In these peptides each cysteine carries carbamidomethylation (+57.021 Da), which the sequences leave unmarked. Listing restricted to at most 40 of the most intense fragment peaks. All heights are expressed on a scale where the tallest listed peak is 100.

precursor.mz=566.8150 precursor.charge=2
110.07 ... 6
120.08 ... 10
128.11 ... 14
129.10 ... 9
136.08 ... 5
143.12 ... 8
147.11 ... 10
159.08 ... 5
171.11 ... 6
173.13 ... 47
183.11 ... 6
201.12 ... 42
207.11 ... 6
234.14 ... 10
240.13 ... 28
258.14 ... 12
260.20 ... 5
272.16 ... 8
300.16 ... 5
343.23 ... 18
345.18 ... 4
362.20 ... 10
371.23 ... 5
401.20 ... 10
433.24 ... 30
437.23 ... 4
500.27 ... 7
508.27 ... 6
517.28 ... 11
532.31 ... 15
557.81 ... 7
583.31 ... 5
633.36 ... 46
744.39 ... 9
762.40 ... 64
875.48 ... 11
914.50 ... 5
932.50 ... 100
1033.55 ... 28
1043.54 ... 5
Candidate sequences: {"VTGLETVAQSK": 0.99}
Modifications: none | Elemental formula: C48H85N13O18 | Explained intensity: 91% | Cleavages seen: 10 of 10 | Termini: one end was not made by the enzyme | Order not shown by the fragments: none
Marked peaks:
- y1, 147.11
- y2, 234.14
- y3, 362.20
- y4, 433.24
- y5, 532.31
- y6, 633.36
- y7, 762.40
- y8, 875.48
- y9, 932.50
- y10, 1033.55
- y10²⁺, 517.28
- b2, 201.12
- b3, 258.14
- b4, 371.23
- b5, 500.27
- y1-H2O, 129.10
- y3-NH3, 345.18
- y7-H2O, 744.39
- y9-H2O, 914.50
- y10-H2O²⁺, 508.27
- b2-H2O, 183.11
- b3-H2O, 240.13
- b6-H2O, 583.31
- a2, 173.13
- a4, 343.23
- internal-GL-CO, 143.12
- internal-TG, 159.08
- internal-GL, 171.11
- internal-TGL, 272.16
- internal-GLE, 300.16
- internal-TGLE, 401.20

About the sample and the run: The sample: run type: standard; material: synthetic tryptic peptide pool. Instrument: Orbitrap Fusion ETD, HCD. No biological sample was used; the peptides were synthesised.